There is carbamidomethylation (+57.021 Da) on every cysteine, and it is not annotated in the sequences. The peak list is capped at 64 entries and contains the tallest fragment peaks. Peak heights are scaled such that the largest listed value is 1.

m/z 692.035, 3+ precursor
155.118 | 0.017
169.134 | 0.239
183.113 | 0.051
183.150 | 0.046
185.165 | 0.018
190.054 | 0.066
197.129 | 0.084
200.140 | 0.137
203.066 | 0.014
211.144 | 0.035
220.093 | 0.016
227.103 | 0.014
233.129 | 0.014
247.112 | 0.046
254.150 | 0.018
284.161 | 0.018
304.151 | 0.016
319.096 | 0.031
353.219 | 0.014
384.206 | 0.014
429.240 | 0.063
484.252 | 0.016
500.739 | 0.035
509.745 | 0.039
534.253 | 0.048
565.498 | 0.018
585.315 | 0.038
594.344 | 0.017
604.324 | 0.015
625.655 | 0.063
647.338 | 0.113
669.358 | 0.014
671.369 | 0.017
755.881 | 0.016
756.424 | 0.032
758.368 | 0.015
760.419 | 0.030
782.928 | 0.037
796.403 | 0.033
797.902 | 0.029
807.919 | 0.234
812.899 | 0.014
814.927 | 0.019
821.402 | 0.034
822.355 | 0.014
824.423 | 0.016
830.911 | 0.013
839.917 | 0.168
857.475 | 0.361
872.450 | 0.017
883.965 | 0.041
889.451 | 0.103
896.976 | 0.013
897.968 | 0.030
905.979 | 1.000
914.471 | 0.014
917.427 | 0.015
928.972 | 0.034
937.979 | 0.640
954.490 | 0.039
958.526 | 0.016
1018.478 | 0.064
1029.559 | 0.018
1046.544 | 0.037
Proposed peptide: AKPVSQMRM[Oxidation]ATPLLMRPM, about even, 55% or AKPVSQM[Oxidation]RMATPLLMRPM, about even, 40%
Source protein: H-2 class II histocompatibility antigen gamma chain (Cd74, P04441)
Location: 84-101
Ions assigned under the best match:
155.118 | 0.017 [unknown]
169.134 | 0.239 [PV-CO internal]
183.113 | 0.051 [b2-NH3]
183.150 | 0.046 [PL-CO internal]
185.165 | 0.018 [unknown]
190.054 | 0.066 [unknown]
197.129 | 0.084 [PV internal]
200.140 | 0.137 [b2]
203.066 | 0.014 [unknown]
211.144 | 0.035 [PL internal]
220.093 | 0.016 [unknown]
227.103 | 0.014 [unknown]
233.129 | 0.014 [unknown]
247.112 | 0.046 [y2]
254.150 | 0.018 [unknown]
284.161 | 0.018 [PVS internal]
304.151 | 0.016 [unknown]
319.096 | 0.031 [unknown]
353.219 | 0.014 [unknown]
384.206 | 0.014 [unknown]
429.240 | 0.063 [y7++]
484.252 | 0.016 [unknown]
500.739 | 0.035 [unknown]
509.745 | 0.039 [unknown]
534.253 | 0.048 [y4]
565.498 | 0.018 [unknown]
585.315 | 0.038 [unknown]
594.344 | 0.017 [unknown]
604.324 | 0.015 [unknown]
625.655 | 0.063 [y16+++]
647.338 | 0.113 [y5]
669.358 | 0.014 [unknown]
671.369 | 0.017 [unknown]
755.881 | 0.016 [unknown]
756.424 | 0.032 [unknown]
758.368 | 0.015 [unknown]
760.419 | 0.030 [y6]
782.928 | 0.037 [unknown]
796.403 | 0.033 [y13++]
797.902 | 0.029 [unknown]
807.919 | 0.234 [y14-CH4SO++]
812.899 | 0.014 [unknown]
814.927 | 0.019 [unknown]
821.402 | 0.034 [unknown]
822.355 | 0.014 [unknown]
824.423 | 0.016 [unknown]
830.911 | 0.013 [y14-H2O++]
839.917 | 0.168 [y14++]
857.475 | 0.361 [y7]
872.450 | 0.017 [unknown]
883.965 | 0.041 [unknown]
889.451 | 0.103 [y15++]
896.976 | 0.013 [unknown]
897.968 | 0.030 [unknown]
905.979 | 1.000 [b16-NH3++]
914.471 | 0.014 [unknown]
917.427 | 0.015 [unknown]
928.972 | 0.034 [y16-H2O++]
937.979 | 0.640 [y16++]
954.490 | 0.039 [unknown]
958.526 | 0.016 [y8]
1018.478 | 0.064 [unknown]
1029.559 | 0.018 [y9]
1046.544 | 0.037 [unknown]

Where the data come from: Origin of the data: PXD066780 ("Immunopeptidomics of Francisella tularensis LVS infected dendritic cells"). No enzymatic digestion preceded the measurement of these peptides. Measurements were performed with Q Exactive as the instrument.